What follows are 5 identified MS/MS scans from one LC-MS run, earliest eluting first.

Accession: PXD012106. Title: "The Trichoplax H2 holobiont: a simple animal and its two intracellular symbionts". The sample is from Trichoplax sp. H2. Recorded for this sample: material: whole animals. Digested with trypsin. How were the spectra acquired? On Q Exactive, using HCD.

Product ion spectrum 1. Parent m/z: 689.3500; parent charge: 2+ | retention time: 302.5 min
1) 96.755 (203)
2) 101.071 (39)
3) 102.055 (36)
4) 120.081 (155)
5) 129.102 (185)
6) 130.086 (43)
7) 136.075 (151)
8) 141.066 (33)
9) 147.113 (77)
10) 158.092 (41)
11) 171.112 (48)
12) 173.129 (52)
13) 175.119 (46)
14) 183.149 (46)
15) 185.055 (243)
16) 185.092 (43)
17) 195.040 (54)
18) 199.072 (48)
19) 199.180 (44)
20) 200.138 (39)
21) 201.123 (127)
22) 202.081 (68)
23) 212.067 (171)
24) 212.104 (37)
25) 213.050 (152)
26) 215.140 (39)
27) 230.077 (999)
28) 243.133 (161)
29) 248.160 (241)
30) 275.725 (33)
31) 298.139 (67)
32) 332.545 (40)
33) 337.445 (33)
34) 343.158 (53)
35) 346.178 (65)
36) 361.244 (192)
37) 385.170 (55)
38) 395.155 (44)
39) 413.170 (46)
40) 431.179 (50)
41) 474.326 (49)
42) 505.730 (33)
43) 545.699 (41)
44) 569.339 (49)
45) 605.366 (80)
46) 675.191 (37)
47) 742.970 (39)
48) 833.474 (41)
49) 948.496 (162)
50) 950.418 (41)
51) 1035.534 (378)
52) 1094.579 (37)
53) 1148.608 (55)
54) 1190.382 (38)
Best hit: DNLSDDIMLLTK - 0.99
Molecular formula: C58H100N14O22S | Calculated monoisotopic mass: 1376.6857 Da | Share of listed intensity explained: 60% | Measured neutral mass: 1376.685 Da
Matched peaks:
1) 96.755 (203) = ?
2) 101.071 (39) = ?
3) 102.055 (36) = ?
4) 120.081 (155) = ?
5) 129.102 (185) = y1-H2O
6) 130.086 (43) = y1-NH3
7) 136.075 (151) = ?
8) 141.066 (33) = ?
9) 147.113 (77) = y1
10) 158.092 (41) = ?
11) 171.112 (48) = ?
12) 173.129 (52) = int. LS-CO
13) 175.119 (46) = ?
14) 183.149 (46) = ?
15) 185.055 (243) = ?
16) 185.092 (43) = ?
17) 195.040 (54) = ?
18) 199.072 (48) = ?
19) 199.180 (44) = ?
20) 200.138 (39) = ?
21) 201.123 (127) = int. LS
22) 202.081 (68) = a2
23) 212.067 (171) = b2-H2O
24) 212.104 (37) = ?
25) 213.050 (152) = b2-NH3
26) 215.140 (39) = int. LT
27) 230.077 (999) = b2
28) 243.133 (161) = ?
29) 248.160 (241) = y2
30) 275.725 (33) = ?
31) 298.139 (67) = ?
32) 332.545 (40) = ?
33) 337.445 (33) = ?
34) 343.158 (53) = b3
35) 346.178 (65) = ?
36) 361.244 (192) = y3
37) 385.170 (55) = ?
38) 395.155 (44) = ?
39) 413.170 (46) = b4-NH3
40) 431.179 (50) = ?
41) 474.326 (49) = y4
42) 505.730 (33) = ?
43) 545.699 (41) = ?
44) 569.339 (49) = ?
45) 605.366 (80) = y5
46) 675.191 (37) = ?
47) 742.970 (39) = ?
48) 833.474 (41) = y7
49) 948.496 (162) = y8
50) 950.418 (41) = ?
51) 1035.534 (378) = y9
52) 1094.579 (37) = ?
53) 1148.608 (55) = y10
54) 1190.382 (38) = ?

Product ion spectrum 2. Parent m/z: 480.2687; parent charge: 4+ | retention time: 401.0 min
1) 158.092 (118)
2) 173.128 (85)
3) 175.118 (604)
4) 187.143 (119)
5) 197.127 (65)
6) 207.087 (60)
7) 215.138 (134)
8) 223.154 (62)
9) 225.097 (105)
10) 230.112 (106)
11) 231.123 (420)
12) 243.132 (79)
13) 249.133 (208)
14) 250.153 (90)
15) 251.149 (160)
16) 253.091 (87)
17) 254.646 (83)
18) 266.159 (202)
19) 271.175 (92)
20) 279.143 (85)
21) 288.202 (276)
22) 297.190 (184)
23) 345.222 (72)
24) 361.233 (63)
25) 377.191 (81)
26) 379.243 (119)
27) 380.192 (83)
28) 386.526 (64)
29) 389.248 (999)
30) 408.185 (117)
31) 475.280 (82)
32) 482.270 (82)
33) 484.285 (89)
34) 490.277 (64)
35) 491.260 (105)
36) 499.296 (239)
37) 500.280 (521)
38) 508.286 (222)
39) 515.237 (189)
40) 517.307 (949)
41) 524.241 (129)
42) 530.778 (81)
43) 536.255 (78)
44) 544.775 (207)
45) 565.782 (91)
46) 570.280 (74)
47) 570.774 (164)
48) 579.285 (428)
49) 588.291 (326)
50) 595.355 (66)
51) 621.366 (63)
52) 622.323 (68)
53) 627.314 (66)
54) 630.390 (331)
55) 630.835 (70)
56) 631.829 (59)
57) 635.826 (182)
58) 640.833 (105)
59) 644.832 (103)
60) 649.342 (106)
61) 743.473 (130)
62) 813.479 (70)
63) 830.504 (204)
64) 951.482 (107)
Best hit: KHLEINTDHSIIQTLR - 0.99
Molecular formula: C83H140N26O26 | Calculated monoisotopic mass: 1917.0432 Da | Share of listed intensity explained: 79% | Measured neutral mass: 1917.046 Da
Matched peaks:
1) 158.092 (118) = y1-NH3
2) 173.128 (85) = ?
3) 175.118 (604) = y1
4) 187.143 (119) = int. TL-CO
5) 197.127 (65) = int. TL-H2O
6) 207.087 (60) = int. HS-H2O
7) 215.138 (134) = int. TL
8) 223.154 (62) = int. HL-CO
9) 225.097 (105) = int. HS
10) 230.112 (106) = int. QT
11) 231.123 (420) = ?
12) 243.132 (79) = int. LE
13) 249.133 (208) = b2-NH3
14) 250.153 (90) = y4-H2O(2+)
15) 251.149 (160) = int. HL
16) 253.091 (87) = int. DH
17) 254.646 (83) = b4(2+)
18) 266.159 (202) = b2
19) 271.175 (92) = y2-NH3
20) 279.143 (85) = ?
21) 288.202 (276) = y2
22) 297.190 (184) = ?
23) 345.222 (72) = ?
24) 361.233 (63) = b3-H2O
25) 377.191 (81) = ?
26) 379.243 (119) = b3
27) 380.192 (83) = int. HLE
28) 386.526 (64) = ?
29) 389.248 (999) = y3
30) 408.185 (117) = ?
31) 475.280 (82) = y8-H2O(2+)
32) 482.270 (82) = ?
33) 484.285 (89) = y8(2+)
34) 490.277 (64) = b4-H2O
35) 491.260 (105) = b4-NH3
36) 499.296 (239) = y4-H2O
37) 500.280 (521) = y4-NH3
38) 508.286 (222) = b4
39) 515.237 (189) = ?
40) 517.307 (949) = y4
41) 524.241 (129) = ?
42) 530.778 (81) = ?
43) 536.255 (78) = ?
44) 544.775 (207) = b9(2+)
45) 565.782 (91) = ?
46) 570.280 (74) = ?
47) 570.774 (164) = ?
48) 579.285 (428) = b10-H2O(2+)
49) 588.291 (326) = b10(2+)
50) 595.355 (66) = ?
51) 621.366 (63) = b5
52) 622.323 (68) = ?
53) 627.314 (66) = ?
54) 630.390 (331) = y5
55) 630.835 (70) = ?
56) 631.829 (59) = ?
57) 635.826 (182) = b11-H2O(2+)
58) 640.833 (105) = y11-NH3(2+)
59) 644.832 (103) = b11(2+)
60) 649.342 (106) = y11(2+)
61) 743.473 (130) = y6
62) 813.479 (70) = y7-NH3
63) 830.504 (204) = y7
64) 951.482 (107) = b8

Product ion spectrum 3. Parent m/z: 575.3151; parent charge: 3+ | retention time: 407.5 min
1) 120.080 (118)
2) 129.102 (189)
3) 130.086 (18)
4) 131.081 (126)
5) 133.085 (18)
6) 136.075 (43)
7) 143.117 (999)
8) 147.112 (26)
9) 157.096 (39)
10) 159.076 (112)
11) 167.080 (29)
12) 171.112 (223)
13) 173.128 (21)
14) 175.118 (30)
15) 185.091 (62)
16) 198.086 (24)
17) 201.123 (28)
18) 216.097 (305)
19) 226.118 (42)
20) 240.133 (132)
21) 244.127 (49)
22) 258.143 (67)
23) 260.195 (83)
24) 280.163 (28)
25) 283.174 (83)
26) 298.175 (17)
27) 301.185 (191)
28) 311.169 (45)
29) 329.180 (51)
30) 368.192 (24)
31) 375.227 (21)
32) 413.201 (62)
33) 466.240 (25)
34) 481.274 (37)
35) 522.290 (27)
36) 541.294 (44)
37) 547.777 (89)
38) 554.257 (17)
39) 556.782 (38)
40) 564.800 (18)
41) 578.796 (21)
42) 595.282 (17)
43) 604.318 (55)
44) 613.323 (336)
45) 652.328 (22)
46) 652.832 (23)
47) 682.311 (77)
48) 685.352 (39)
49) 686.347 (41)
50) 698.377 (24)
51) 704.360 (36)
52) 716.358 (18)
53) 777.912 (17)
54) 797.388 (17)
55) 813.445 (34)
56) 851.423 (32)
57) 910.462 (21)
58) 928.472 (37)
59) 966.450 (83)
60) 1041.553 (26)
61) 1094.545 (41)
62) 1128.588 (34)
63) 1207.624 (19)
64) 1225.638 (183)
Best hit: GLSAGIPSLDKYFDKL - 0.99
Molecular formula: C80H126N18O24 | Calculated monoisotopic mass: 1722.9192 Da | Share of listed intensity explained: 80% | Measured neutral mass: 1722.923 Da
Matched peaks:
1) 120.080 (118) = immonium F
2) 129.102 (189) = ?
3) 130.086 (18) = ?
4) 131.081 (126) = int. SA-CO
5) 133.085 (18) = ?
6) 136.075 (43) = immonium Y
7) 143.117 (999) = a2
8) 147.112 (26) = ?
9) 157.096 (39) = int. PS-CO
10) 159.076 (112) = int. SA
11) 167.080 (29) = int. PS-H2O
12) 171.112 (223) = b2
13) 173.128 (21) = int. LS-CO
14) 175.118 (30) = ?
15) 185.091 (62) = int. PS
16) 198.086 (24) = int. SAG-H2O
17) 201.123 (28) = int. LS
18) 216.097 (305) = int. SAG
19) 226.118 (42) = ?
20) 240.133 (132) = b3-H2O
21) 244.127 (49) = int. DK
22) 258.143 (67) = b3
23) 260.195 (83) = y2
24) 280.163 (28) = int. IPS-H2O
25) 283.174 (83) = ?
26) 298.175 (17) = int. IPS
27) 301.185 (191) = a4
28) 311.169 (45) = b4-H2O
29) 329.180 (51) = b4
30) 368.192 (24) = b5-H2O
31) 375.227 (21) = ?
32) 413.201 (62) = int. PSLD
33) 466.240 (25) = ?
34) 481.274 (37) = b6-H2O
35) 522.290 (27) = y4
36) 541.294 (44) = int. PSLDK
37) 547.777 (89) = ?
38) 554.257 (17) = int. DKYF
39) 556.782 (38) = ?
40) 564.800 (18) = y9(2+)
41) 578.796 (21) = ?
42) 595.282 (17) = ?
43) 604.318 (55) = y10-H2O(2+)
44) 613.323 (336) = y10(2+)
45) 652.328 (22) = ?
46) 652.832 (23) = ?
47) 682.311 (77) = ?
48) 685.352 (39) = y5
49) 686.347 (41) = ?
50) 698.377 (24) = y12(2+)
51) 704.360 (36) = int. PSLDKY
52) 716.358 (18) = ?
53) 777.912 (17) = ?
54) 797.388 (17) = ?
55) 813.445 (34) = y6
56) 851.423 (32) = ?
57) 910.462 (21) = y7-H2O
58) 928.472 (37) = y7
59) 966.450 (83) = ?
60) 1041.553 (26) = y8
61) 1094.545 (41) = ?
62) 1128.588 (34) = y9
63) 1207.624 (19) = y10-H2O
64) 1225.638 (183) = y10

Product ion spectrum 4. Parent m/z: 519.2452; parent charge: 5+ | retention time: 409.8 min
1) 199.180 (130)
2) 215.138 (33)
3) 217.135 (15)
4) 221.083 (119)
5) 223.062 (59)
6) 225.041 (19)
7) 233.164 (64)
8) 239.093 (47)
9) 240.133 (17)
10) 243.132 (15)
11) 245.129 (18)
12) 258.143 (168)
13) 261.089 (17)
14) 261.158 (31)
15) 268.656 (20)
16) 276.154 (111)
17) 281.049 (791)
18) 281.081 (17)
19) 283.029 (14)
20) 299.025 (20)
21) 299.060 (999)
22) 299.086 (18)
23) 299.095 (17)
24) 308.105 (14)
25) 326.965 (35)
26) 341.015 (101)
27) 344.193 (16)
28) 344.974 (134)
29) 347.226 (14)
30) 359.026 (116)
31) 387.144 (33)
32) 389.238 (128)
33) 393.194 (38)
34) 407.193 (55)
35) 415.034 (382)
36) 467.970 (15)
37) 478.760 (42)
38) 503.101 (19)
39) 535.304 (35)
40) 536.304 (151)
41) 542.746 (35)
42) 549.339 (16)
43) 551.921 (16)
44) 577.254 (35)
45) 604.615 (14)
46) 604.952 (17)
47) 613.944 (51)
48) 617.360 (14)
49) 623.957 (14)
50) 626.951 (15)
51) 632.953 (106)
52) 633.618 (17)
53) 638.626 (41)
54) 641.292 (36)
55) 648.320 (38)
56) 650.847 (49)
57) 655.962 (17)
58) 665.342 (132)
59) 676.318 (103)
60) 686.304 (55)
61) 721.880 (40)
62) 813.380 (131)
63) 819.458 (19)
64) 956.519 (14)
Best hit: RPC(cam)YVHPSDKHEFWGC(cam)FIEK - 0.90
Molecular formula: C118H166N32O31S2 | Calculated monoisotopic mass: 2591.1838 Da | Share of listed intensity explained: 23% | Measured neutral mass: 2591.190 Da
Matched peaks:
1) 199.180 (130) = ?
2) 215.138 (33) = ?
3) 217.135 (15) = ?
4) 221.083 (119) = ?
5) 223.062 (59) = ?
6) 225.041 (19) = ?
7) 233.164 (64) = ?
8) 239.093 (47) = ?
9) 240.133 (17) = ?
10) 243.132 (15) = ?
11) 245.129 (18) = ?
12) 258.143 (168) = y2-H2O
13) 261.089 (17) = ?
14) 261.158 (31) = ?
15) 268.656 (20) = y4(2+)
16) 276.154 (111) = y2
17) 281.049 (791) = ?
18) 281.081 (17) = ?
19) 283.029 (14) = ?
20) 299.025 (20) = ?
21) 299.060 (999) = ?
22) 299.086 (18) = ?
23) 299.095 (17) = ?
24) 308.105 (14) = ?
25) 326.965 (35) = ?
26) 341.015 (101) = ?
27) 344.193 (16) = ?
28) 344.974 (134) = ?
29) 347.226 (14) = ?
30) 359.026 (116) = ?
31) 387.144 (33) = ?
32) 389.238 (128) = y3
33) 393.194 (38) = ?
34) 407.193 (55) = b6(2+)
35) 415.034 (382) = ?
36) 467.970 (15) = ?
37) 478.760 (42) = ?
38) 503.101 (19) = ?
39) 535.304 (35) = ?
40) 536.304 (151) = y4
41) 542.746 (35) = ?
42) 549.339 (16) = ?
43) 551.921 (16) = b13(3+)
44) 577.254 (35) = b4
45) 604.615 (14) = ?
46) 604.952 (17) = ?
47) 613.944 (51) = b14(3+)
48) 617.360 (14) = ?
49) 623.957 (14) = ?
50) 626.951 (15) = ?
51) 632.953 (106) = b15(3+)
52) 633.618 (17) = ?
53) 638.626 (41) = ?
54) 641.292 (36) = ?
55) 648.320 (38) = a5
56) 650.847 (49) = ?
57) 655.962 (17) = ?
58) 665.342 (132) = ?
59) 676.318 (103) = b5
60) 686.304 (55) = b16(3+)
61) 721.880 (40) = ?
62) 813.380 (131) = b6
63) 819.458 (19) = ?
64) 956.519 (14) = ?

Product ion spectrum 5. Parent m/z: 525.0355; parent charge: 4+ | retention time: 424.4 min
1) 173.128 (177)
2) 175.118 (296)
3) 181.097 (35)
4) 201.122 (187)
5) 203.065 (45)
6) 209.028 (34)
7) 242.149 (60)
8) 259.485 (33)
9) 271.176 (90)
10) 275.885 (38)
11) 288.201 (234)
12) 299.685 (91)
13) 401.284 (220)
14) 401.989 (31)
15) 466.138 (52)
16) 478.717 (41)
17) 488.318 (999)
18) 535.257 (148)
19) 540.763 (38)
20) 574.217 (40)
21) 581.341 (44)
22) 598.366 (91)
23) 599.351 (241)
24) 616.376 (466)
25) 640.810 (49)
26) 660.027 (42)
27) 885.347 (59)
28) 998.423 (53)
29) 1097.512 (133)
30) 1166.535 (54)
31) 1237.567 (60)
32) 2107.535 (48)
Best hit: ISDTDTLHDVISALQSILR - 0.90
Molecular formula: C90H153N25O32 | Calculated monoisotopic mass: 2096.1113 Da | Share of listed intensity explained: 80% | Measured neutral mass: 2096.113 Da
Matched peaks:
1) 173.128 (177) = a2
2) 175.118 (296) = y1
3) 181.097 (35) = ?
4) 201.122 (187) = b2
5) 203.065 (45) = int. SD
6) 209.028 (34) = ?
7) 242.149 (60) = int. LQ
8) 259.485 (33) = ?
9) 271.176 (90) = y2-NH3
10) 275.885 (38) = ?
11) 288.201 (234) = y2
12) 299.685 (91) = y5-H2O(2+)
13) 401.284 (220) = y3
14) 401.989 (31) = ?
15) 466.138 (52) = ?
16) 478.717 (41) = ?
17) 488.318 (999) = y4
18) 535.257 (148) = ?
19) 540.763 (38) = ?
20) 574.217 (40) = ?
21) 581.341 (44) = ?
22) 598.366 (91) = y5-H2O
23) 599.351 (241) = y5-NH3
24) 616.376 (466) = y5
25) 640.810 (49) = ?
26) 660.027 (42) = ?
27) 885.347 (59) = ?
28) 998.423 (53) = b9
29) 1097.512 (133) = b10
30) 1166.535 (54) = ?
31) 1237.567 (60) = ?
32) 2107.535 (48) = ?